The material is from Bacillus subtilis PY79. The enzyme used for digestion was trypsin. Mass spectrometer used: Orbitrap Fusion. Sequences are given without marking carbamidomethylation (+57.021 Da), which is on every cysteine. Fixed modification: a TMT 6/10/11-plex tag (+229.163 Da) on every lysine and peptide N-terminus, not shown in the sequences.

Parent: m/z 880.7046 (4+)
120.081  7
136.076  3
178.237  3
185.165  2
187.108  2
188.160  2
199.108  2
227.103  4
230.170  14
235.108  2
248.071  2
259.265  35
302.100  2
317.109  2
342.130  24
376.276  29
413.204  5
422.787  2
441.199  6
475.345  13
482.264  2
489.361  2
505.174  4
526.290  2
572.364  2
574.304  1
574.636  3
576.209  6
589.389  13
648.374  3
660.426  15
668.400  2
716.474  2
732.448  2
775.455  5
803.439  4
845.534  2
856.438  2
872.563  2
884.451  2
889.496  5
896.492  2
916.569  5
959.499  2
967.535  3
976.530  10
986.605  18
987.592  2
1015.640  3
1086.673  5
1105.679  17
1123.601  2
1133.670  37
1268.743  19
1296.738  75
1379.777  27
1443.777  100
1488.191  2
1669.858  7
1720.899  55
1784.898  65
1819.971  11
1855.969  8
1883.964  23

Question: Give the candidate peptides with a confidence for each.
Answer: EKGVNFYM(+15.99)PEDVLVADDFSNDANVK 99%

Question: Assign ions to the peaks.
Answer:
1443.78: b8
1296.74: b7
1784.90: b11
1720.90: b11-CH4SO
1133.67: b6
376.28: y1
1379.78: b8-CH4SO
342.13: int(PED)
1883.96: b12
1268.74: a7
986.61: b5
1105.68: a6
660.43: y4
230.17: whole tag
475.35: y2
589.39: y3
1819.97: b12-CH4SO
976.53: y7
1855.97: a12
120.08: immonium F
1669.86: b10
441.20: int(PEDV)
775.46: y5
889.50: y6
227.10: int(PE)
136.08: immonium Y
1123.60: y8
572.36: y3-NH3
872.56: b4
235.11: int(FS)
959.50: y7-NH3
199.11: int(PE-CO)
317.11: int(SND)
716.47: b2
302.10: int(ADD)